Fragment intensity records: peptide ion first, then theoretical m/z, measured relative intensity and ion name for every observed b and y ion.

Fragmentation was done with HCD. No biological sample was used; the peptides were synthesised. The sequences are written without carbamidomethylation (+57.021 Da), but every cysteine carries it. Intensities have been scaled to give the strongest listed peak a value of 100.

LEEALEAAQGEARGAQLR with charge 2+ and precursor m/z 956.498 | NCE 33
peak 175.1190 I=64.7 y1 | peak 243.1339 I=45.8 b2 | peak 288.2030 I=6.9 y2
peak 372.1765 I=32.3 b3 | peak 416.2616 I=4.9 y3 | peak 443.2137 I=47.8 b4
peak 479.2649 I=4.8 y9^2 | peak 487.2987 I=8.3 y4 | peak 543.2941 I=5.2 y10^2
peak 544.3202 I=33.4 y5 | peak 556.2977 I=16.0 b5 | peak 578.8127 I=10.5 y11^2
peak 614.3312 I=100.0 y12^2 | peak 678.8525 I=6.6 y13^2 | peak 685.3403 I=12.2 b6
peak 735.3946 I=9.3 y14^2 | peak 756.3774 I=14.1 b7 | peak 770.9131 I=76.6 y15^2
peak 827.4146 I=11.2 b8 | peak 835.4344 I=85.8 y16^2 | peak 869.4420 I=2.0 b17^2
peak 899.9557 I=9.4 y17^2 | peak 1085.5811 I=4.5 y10 | peak 1141.5371 I=6.1 b11
peak 1156.6182 I=5.3 y11 | peak 1227.6553 I=6.1 y12 | peak 1356.6979 I=5.8 y13
peak 1368.6754 I=9.6 b13 | peak 1624.7925 I=4.7 b16 | peak 1737.8766 I=8.4 b17

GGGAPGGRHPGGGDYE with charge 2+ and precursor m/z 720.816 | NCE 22
peak 148.0604 I=0.5 y1 | peak 172.0717 I=5.5 b3 | peak 243.1088 I=13.5 b4
peak 311.1237 I=3.4 y2 | peak 340.1616 I=2.7 b5 | peak 397.1830 I=1.1 b6
peak 451.2230 I=0.8 b11^2 | peak 479.7337 I=3.7 b12^2 | peak 508.2445 I=4.0 b13^2
peak 540.1936 I=1.6 y5 | peak 565.7579 I=85.4 b14^2 | peak 597.2151 I=1.8 y6
peak 599.7654 I=100.0 y12^2 | peak 610.3056 I=5.6 b8 | peak 635.2840 I=6.2 y13^2
peak 647.2896 I=43.2 b15^2 | peak 663.7947 I=11.3 y14^2 | peak 692.3054 I=2.7 y15^2
peak 694.2679 I=54.9 y7 | peak 747.3645 I=55.1 b9 | peak 831.3268 I=2.5 y8
peak 844.4172 I=1.4 b10 | peak 901.4387 I=2.2 b11 | peak 1044.4493 I=1.6 y10
peak 1101.4708 I=3.0 y11 | peak 1130.5085 I=2.4 b14 | peak 1198.5236 I=17.0 y12

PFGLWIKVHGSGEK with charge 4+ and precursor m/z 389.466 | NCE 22
peak 147.1128 I=12.7 y1 | peak 210.6081 I=2.7 y4^2 | peak 239.1188 I=3.8 y5^2
peak 245.1284 I=8.0 b2 | peak 276.1554 I=0.8 y2 | peak 281.1557 I=1.2 y8^3
peak 302.1499 I=10.9 b3 | peak 307.6483 I=5.8 y6^2 | peak 318.8504 I=5.9 y9^3
peak 333.1768 I=9.1 y3 | peak 357.1825 I=10.4 y7^2 | peak 360.2114 I=26.5 b9^3
peak 379.2186 I=7.9 b10^3 | peak 380.8769 I=13.9 y10^3 | peak 408.2292 I=3.7 b11^3
peak 415.2340 I=16.1 b4 | peak 418.5715 I=10.8 y11^3 | peak 420.2089 I=9.7 y4
peak 421.2299 I=48.5 y8^2 | peak 427.2364 I=5.4 b12^3 | peak 437.5787 I=41.2 y12^3
peak 470.2506 I=24.2 b13^3 | peak 477.2303 I=23.4 y5 | peak 477.7720 I=49.8 y9^2
peak 486.6015 I=100.0 y13^3 | peak 539.8135 I=3.9 b9^2 | peak 568.3242 I=0.8 b10^2
peak 570.8116 I=36.5 y10^2 | peak 601.3133 I=12.7 b5 | peak 611.8402 I=0.4 b11^2
peak 614.2892 I=7.6 y6 | peak 627.3537 I=7.6 y11^2 | peak 640.3510 I=1.5 b12^2
peak 655.8644 I=17.9 y12^2 | peak 713.3577 I=8.0 y7 | peak 841.4526 I=3.0 y8
peak 954.5367 I=1.0 y9

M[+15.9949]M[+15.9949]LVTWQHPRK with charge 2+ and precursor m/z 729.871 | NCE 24
peak 295.0781 I=41.6 b2 | peak 400.2667 I=86.5 y3 | peak 408.1621 I=46.0 b3
peak 507.2306 I=41.0 b4 | peak 537.3256 I=39.6 y4 | peak 582.8354 I=17.7 y9^2
peak 608.2783 I=20.2 b5 | peak 656.8181 I=14.2 b10^2 | peak 665.3842 I=21.5 y5
peak 922.4161 I=11.2 b7 | peak 952.5112 I=100.0 y7 | peak 1051.5796 I=49.5 y8
peak 1059.4750 I=32.7 b8 | peak 1164.6637 I=37.3 y9

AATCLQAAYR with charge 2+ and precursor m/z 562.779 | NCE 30
peak 143.0815 I=21.0 b2 | peak 175.1190 I=21.3 y1 | peak 244.1292 I=11.0 b3
peak 338.1823 I=20.8 y2 | peak 361.2032 I=2.3 y6^2 | peak 404.1598 I=4.9 b4
peak 409.2194 I=28.2 y3 | peak 441.2185 I=16.5 y7^2 | peak 480.2565 I=67.0 y4
peak 491.7424 I=15.6 y8^2 | peak 517.2439 I=6.1 b5 | peak 527.2609 I=1.8 y9^2
peak 608.3151 I=100.0 y5 | peak 645.3025 I=1.9 b6 | peak 716.3396 I=2.0 b7
peak 721.3992 I=94.1 y6 | peak 881.4298 I=54.8 y7 | peak 982.4775 I=33.9 y8
peak 1053.5146 I=1.7 y9

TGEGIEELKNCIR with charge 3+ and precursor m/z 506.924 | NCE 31
peak 159.0764 I=43.1 b2 | peak 175.1190 I=20.2 y1 | peak 288.1190 I=10.2 b3
peak 288.2030 I=6.9 y2 | peak 402.2314 I=8.8 y6^2 | peak 448.2337 I=9.3 y3
peak 466.7527 I=5.1 y7^2 | peak 531.2740 I=37.9 y8^2 | peak 562.2766 I=21.2 y4
peak 587.8161 I=8.9 y9^2 | peak 616.3268 I=86.6 y10^2 | peak 680.8481 I=52.5 y11^2
peak 690.3716 I=26.9 y5 | peak 709.3588 I=100.0 y12^2 | peak 803.4556 I=8.6 y6
peak 932.4982 I=11.4 y7 | peak 1061.5408 I=9.3 y8